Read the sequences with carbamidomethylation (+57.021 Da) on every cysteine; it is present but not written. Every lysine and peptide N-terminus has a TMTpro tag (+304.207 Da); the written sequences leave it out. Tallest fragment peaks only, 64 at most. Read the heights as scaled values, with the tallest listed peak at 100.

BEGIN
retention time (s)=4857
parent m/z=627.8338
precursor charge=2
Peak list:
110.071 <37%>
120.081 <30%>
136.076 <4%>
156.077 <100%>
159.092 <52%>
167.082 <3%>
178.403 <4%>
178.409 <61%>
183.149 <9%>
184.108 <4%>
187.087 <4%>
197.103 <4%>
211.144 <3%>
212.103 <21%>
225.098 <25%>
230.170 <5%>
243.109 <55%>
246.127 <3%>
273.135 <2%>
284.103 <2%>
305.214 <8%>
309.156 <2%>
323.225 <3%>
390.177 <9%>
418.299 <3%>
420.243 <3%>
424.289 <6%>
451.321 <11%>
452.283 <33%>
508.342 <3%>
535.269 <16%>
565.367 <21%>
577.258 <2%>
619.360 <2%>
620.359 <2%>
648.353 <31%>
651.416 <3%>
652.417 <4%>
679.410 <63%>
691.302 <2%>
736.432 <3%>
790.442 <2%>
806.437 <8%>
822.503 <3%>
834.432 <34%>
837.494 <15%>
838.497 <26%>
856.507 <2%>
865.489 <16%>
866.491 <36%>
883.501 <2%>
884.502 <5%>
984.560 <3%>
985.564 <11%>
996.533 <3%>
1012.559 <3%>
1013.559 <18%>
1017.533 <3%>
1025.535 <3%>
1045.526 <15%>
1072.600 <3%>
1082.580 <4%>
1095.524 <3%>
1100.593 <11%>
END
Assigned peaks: 110.07 Imm-H, 120.08 Imm-F, 156.08 y1, 159.09 Imm-W, 225.10 y2-H2O, 243.11 y2, 305.21 tag ion, 390.18 y3, 424.29 a1, 452.28 b1, 565.37 b2, 651.42 a3, 679.41 b3, 837.49 a4, 865.49 b4, 984.56 a5, 1012.56 b5
Peptide: FINWFSH, almost certain, 98%
Formula: C56[13C]7H84N12[15N]2O13
Theoretical neutral mass: 1253.6518 Da
Precursor mass error: +1.0 ppm
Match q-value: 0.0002
Observed mass: 1253.653 Da

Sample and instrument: Derived from Homo sapiens. Sample details: strain: HCT116; material: cell lysate; extract: soluble fraction after 48-58 °C heat gradient; multiplexed treatments: water control, O-acetyl-ADP-ribose, ADP-ribose, nicotinamide, NAD, AMP (1 mM each). Proteolysis: trypsin. How were the spectra acquired? On Orbitrap Fusion Lumos, using HCD.